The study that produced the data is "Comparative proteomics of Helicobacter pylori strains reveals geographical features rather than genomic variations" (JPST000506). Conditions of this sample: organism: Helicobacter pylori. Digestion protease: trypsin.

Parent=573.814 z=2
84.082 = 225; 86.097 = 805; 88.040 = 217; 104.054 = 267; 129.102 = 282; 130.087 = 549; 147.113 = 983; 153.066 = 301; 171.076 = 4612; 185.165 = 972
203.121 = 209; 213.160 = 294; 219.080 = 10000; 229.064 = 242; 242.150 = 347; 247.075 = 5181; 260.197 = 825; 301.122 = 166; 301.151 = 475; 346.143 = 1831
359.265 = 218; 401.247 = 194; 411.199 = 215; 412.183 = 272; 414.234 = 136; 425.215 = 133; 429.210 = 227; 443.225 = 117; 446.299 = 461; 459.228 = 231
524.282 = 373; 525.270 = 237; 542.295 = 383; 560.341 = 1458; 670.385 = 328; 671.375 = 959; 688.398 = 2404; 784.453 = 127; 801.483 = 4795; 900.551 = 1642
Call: DMVLQNSVIK (confidence 99%)
Formula: C49H87N13O16S
Monoisotopic mass: 1145.6114 Da
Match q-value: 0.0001
Precursor neutral mass: 1145.613 Da
Ion assignments:
84.082 = 225 "immonium K-NH3"; 86.097 = 805 "immonium L/I"; 88.040 = 217 "a1"; 104.054 = 267 "immonium M"; 129.102 = 282 "y1-H2O"; 130.087 = 549 "y1-NH3"; 147.113 = 983 "y1"; 153.066 = 301 "n/a"; 171.076 = 4612 "n/a"; 185.165 = 972 "internal VL-CO"
203.121 = 209 "n/a"; 213.160 = 294 "internal VL"; 219.080 = 10000 "a2"; 229.064 = 242 "b2-H2O"; 242.150 = 347 "internal LQ"; 247.075 = 5181 "b2"; 260.197 = 825 "y2"; 301.122 = 166 "n/a"; 301.151 = 475 "internal NSV"; 346.143 = 1831 "b3"
359.265 = 218 "y3"; 401.247 = 194 "y7++"; 411.199 = 215 "n/a"; 412.183 = 272 "n/a"; 414.234 = 136 "internal NSVI"; 425.215 = 133 "n/a"; 429.210 = 227 "internal QNSV"; 443.225 = 117 "internal LQNS"; 446.299 = 461 "y4"; 459.228 = 231 "b4"
524.282 = 373 "n/a"; 525.270 = 237 "n/a"; 542.295 = 383 "n/a"; 560.341 = 1458 "y5"; 670.385 = 328 "y6-H2O"; 671.375 = 959 "y6-NH3"; 688.398 = 2404 "y6"; 784.453 = 127 "y7-NH3"; 801.483 = 4795 "y7"; 900.551 = 1642 "y8"